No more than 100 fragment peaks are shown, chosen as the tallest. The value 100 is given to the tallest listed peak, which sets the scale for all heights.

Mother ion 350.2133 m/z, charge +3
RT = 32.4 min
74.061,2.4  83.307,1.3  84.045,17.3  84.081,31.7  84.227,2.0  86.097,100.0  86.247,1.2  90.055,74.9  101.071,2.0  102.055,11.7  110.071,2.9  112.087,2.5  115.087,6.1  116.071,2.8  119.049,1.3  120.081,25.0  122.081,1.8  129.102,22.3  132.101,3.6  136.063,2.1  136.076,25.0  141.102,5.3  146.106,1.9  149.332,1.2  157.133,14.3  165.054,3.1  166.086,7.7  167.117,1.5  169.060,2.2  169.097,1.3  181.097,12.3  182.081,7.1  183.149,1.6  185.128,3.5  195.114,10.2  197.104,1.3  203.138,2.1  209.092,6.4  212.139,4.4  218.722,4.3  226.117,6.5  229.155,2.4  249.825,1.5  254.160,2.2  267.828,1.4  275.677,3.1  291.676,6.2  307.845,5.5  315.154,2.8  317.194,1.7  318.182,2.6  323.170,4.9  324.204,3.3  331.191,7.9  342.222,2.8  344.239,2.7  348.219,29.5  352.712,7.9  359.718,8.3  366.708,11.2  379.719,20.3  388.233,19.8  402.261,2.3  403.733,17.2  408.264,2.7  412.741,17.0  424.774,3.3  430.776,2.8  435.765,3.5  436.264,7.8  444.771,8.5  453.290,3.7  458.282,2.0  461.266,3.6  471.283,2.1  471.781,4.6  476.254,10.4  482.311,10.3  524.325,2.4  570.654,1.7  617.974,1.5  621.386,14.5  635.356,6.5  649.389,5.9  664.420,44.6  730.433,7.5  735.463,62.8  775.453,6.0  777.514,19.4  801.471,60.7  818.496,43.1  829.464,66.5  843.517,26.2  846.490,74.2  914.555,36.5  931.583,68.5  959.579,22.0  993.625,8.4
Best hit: APRKPPQALA
Assignment confidence: 0.99
Other possibilities: none close
Modifications: none; Formula: C47H81N15O12; Monoisotopic mass: 1047.6189 Da; Matched intensity: 47%; Backbone bonds with an ion: 7 of 9; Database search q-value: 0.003; Protein: Rhotekin (RTKN, Q9BST9); Organism: Homo sapiens
Fragment ions: 84.05 is imm. Q-NH3, 84.08 is imm. K-NH3, 86.10 is imm. L/I, 90.06 is y1, 101.07 is imm. Q, 112.09 is imm. R-NH3, 141.10 is a2, 169.10 is b2, 185.13 is y2-H2O, 203.14 is y2, 275.68 is b5^2, 323.17 is internal PPQ, 324.20 is b6^2, 379.72 is b7-NH3^2, 388.23 is b7^2, 436.26 is b4-NH3, 453.29 is b4, 471.28 is b9-H2O^2, 471.78 is b9-NH3^2, 775.45 is b7, 818.50 is a8, 829.46 is b8-NH3, 846.49 is b8, 931.58 is a9, 959.58 is b9

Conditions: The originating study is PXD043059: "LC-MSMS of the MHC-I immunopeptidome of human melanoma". The sample derives from Homo sapiens. Conditions of this sample: extract: MHC class I immunoprecipitated peptides. Undigested sample; no protease applied. Measurements were performed with orbitrap as the instrument.